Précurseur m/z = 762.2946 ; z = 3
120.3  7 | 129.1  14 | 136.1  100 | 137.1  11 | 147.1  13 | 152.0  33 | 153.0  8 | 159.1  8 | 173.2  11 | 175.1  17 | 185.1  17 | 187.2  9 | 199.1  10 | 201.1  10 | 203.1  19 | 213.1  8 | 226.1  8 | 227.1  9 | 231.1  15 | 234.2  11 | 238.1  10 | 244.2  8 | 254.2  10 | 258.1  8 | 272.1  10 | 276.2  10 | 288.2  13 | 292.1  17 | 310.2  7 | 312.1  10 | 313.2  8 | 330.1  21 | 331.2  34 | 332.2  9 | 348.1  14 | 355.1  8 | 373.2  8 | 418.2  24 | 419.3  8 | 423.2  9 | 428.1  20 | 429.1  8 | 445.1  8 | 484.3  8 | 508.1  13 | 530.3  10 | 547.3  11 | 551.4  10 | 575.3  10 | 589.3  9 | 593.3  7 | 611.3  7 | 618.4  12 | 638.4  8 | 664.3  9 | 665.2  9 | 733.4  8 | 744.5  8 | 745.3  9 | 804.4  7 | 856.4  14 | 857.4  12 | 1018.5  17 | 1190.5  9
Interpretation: not identified

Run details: Sample organism: Mus musculus. The instrument was Orbitrap Fusion Lumos. Fragments were measured at unit resolution, so match them within 0.5 m/z.